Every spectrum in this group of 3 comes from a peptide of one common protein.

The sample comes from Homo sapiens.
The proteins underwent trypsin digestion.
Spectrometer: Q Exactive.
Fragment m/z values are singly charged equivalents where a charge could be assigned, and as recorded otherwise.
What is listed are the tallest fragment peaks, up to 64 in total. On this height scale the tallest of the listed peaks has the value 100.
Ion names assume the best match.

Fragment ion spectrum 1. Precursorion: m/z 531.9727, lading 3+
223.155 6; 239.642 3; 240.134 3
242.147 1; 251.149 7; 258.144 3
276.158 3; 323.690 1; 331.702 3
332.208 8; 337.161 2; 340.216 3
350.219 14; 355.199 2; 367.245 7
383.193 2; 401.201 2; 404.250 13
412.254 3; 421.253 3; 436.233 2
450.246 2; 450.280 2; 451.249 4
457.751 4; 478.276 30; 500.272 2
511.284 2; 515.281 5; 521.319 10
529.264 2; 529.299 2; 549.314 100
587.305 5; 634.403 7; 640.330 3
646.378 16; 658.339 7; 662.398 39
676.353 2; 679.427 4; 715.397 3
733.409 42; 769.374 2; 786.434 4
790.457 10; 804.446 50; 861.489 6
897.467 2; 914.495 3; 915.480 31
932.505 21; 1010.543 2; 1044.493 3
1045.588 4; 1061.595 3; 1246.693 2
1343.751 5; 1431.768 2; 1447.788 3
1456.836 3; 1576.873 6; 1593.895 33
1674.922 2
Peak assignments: a2 (223.16), b4++ (239.64), b2 (251.15), y2-H2O (258.14), y2 (276.16), y5++ (323.69), b6++ (331.70), b3-H2O (332.21), b3 (350.22), ASLE internal (401.20), y3 (404.25), LVQA internal (412.25), a4 (450.28), y8-H2O++ (457.75), b4 (478.28), LEKE internal (500.27), y4-H2O (515.28), a5 (521.32), b5 (549.31), a6 (634.40), y5 (646.38), b6 (662.40), y6-H2O (715.40), y6 (733.41), y7-H2O (786.43), b7 (790.46), y7 (804.45), b8 (861.49), y8-H2O (914.50), y8-NH3 (915.48), y8 (932.51), y9 (1045.59), y12 (1343.75), b13 (1447.79), y13 (1456.84), prec (1593.90)
Assignment: HLVQALQASLEKEK (99%)

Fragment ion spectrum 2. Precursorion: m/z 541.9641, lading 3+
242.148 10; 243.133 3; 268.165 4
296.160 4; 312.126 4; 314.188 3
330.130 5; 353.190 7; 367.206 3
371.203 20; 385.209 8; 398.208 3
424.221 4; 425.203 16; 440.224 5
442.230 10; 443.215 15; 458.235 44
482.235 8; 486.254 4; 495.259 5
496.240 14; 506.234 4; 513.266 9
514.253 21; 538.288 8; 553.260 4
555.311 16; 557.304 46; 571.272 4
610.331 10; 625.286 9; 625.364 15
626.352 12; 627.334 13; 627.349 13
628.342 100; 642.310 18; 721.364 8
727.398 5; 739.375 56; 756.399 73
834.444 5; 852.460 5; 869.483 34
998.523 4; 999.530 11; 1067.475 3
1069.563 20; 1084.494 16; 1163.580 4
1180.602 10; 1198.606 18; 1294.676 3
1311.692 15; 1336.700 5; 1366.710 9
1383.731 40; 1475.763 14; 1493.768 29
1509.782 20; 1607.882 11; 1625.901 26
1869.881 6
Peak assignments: b2 (242.15), LE internal (243.13), b3-NH3 (296.16), EAE internal (330.13), y3-H2O (353.19), y3 (371.20), ALEA internal (385.21), y4-H2O (440.22), QALE internal (442.23), LEAE internal (443.22), y4 (458.24), b5-NH3 (538.29), b5 (555.31), y5 (557.30), y6-H2O (610.33), b6 (626.35), y6 (628.34), y7 (756.40), y8-NH3 (852.46), y8 (869.48), y9 (998.52), y10 (1069.56), y11-H2O (1180.60), y11 (1198.61), y12 (1311.69), y14-NH3 (1493.77)
Assignment: IQALEAELQAVSHSK (99%)

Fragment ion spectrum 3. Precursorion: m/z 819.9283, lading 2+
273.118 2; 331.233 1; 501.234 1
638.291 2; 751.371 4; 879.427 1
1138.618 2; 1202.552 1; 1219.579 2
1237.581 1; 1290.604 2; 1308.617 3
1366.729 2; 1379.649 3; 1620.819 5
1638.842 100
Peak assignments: b3 (273.12), y3 (331.23), b5 (501.23), b6 (638.29), b7 (751.37), b8 (879.43), y10 (1138.62), b11-H2O (1219.58), b11 (1237.58), b12-H2O (1290.60), b12 (1308.62), y12 (1366.73), b13 (1379.65), prec (1638.84)
Assignment: SGQVEHLQQETAALK (99%)

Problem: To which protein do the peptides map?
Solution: Golgin subfamily A member 3 (GOLGA3, Q08378).

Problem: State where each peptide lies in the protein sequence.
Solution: SGQVEHLQQETAALK (821-835), IQALEAELQAVSHSK (1044-1058), HLVQALQASLEKEK (1172-1185).

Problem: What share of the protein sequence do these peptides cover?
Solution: covered=44; length=1498 residues; coverage=3%